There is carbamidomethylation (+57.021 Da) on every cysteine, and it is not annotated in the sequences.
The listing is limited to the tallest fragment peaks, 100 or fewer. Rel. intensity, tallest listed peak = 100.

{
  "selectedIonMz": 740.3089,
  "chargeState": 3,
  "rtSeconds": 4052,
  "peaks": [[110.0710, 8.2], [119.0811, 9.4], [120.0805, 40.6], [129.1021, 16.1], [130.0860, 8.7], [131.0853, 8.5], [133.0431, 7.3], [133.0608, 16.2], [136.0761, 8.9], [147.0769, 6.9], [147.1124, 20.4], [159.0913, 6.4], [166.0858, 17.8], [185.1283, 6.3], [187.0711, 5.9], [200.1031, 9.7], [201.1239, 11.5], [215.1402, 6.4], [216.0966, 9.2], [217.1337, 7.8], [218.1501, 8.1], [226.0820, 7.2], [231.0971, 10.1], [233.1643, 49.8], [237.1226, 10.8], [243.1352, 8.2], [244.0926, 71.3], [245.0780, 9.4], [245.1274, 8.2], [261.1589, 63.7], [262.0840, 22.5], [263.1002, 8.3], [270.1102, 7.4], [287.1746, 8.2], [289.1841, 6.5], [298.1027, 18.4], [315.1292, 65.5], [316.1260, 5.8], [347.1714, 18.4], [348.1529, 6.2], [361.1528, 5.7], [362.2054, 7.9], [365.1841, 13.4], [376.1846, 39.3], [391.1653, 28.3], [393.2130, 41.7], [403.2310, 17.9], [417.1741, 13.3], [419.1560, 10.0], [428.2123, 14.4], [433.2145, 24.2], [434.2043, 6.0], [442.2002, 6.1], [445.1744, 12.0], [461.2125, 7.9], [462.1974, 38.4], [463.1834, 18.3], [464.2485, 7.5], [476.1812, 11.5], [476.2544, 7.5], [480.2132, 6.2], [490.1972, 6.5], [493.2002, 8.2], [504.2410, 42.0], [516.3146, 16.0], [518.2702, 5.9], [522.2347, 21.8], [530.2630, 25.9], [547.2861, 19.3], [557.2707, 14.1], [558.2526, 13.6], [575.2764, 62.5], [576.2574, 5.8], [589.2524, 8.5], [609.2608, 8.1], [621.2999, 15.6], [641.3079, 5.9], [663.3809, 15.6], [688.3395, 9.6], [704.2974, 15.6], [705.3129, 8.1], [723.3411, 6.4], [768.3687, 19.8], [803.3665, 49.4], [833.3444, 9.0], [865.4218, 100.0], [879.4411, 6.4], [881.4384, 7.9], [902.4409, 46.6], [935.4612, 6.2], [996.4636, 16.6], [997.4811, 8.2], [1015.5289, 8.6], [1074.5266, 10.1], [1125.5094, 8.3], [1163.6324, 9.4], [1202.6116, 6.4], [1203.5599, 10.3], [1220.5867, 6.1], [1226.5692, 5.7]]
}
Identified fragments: 147.1124 (y1) | 362.2054 (y3) | 522.2347 (y4) | 621.2999 (y5) | 768.3687 (y6) | 865.4218 (y7) | 433.2145 (y7(2+)) | 996.4636 (y8) | 1125.5094 (y9) | 1226.5692 (y10) | 262.0840 (b2) | 361.1528 (b3) | 476.1812 (b4) | 704.2974 (b6) | 833.3444 (b7) | 129.1021 (y1-H2O) | 130.0860 (y1-NH3) | 120.0805 (F immonium) | 133.0431 (C(cam) immonium)
Putative peptide: TCVDIDECTEMPFVCSQK 0.99
PTMs: only the fixed ones; Chemical formula: C90H143N23O34S4; Theoretical neutral mass: 2217.9051 Da; Mass error: -0.1 ppm; Matched intensity: 23%; Cleavages seen: 14 of 17; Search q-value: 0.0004; Source protein: Low-density lipoprotein receptor-related protein 2 (LRP2, P98164); Protein positions: 3149-3166; Protein's organism: Homo sapiens; Order not fixed by the main ion series: T1-C2, I5-D6, S16-Q17

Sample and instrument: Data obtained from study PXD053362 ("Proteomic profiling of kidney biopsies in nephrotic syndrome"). The sample originates from Homo sapiens. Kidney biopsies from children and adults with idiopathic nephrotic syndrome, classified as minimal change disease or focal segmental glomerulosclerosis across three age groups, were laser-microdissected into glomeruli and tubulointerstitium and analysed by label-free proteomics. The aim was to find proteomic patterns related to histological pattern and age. The enzyme used for digestion was trypsin. The measurements used Orbitrap Exploris 480 as the mass spectrometer and HCD for fragmentation.